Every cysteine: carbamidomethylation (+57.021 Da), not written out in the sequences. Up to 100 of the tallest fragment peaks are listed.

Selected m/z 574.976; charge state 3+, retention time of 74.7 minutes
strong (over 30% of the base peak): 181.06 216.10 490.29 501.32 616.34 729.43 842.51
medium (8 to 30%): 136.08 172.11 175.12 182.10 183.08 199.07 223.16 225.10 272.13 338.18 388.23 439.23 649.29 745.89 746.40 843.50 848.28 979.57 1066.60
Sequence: SQQAELSHIIDIVNR, high
Formula: C73H123N23O25; Explained intensity: 74%; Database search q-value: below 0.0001; Residues whose order the peaks leave open: S1-Q2, Q3-L6, V13-N14
What each peak is:
y6: 729.43
y7: 842.51
y4: 501.32
b2: 216.10
y5: 616.34
y8^2: 490.29
y8: 979.57
y9: 1066.60
y1: 175.12
SH internal: 225.10
LSH internal: 338.18
y13-17^2: 745.89
y2-17: 272.13
y3: 388.23
b2-17: 199.07

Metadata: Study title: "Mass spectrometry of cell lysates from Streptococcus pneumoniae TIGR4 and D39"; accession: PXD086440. The study's record names Streptococcus pneumoniae TIGR4 and Streptococcus pneumoniae D39. Recorded for this sample: strain: TIGR4; genotype: wild type; material: cell lysate; extract: size-exclusion fractions 4-5, >10 kDa, SDS-PAGE band. For digestion, trypsin was used. MS instrument: Q Exactive HF.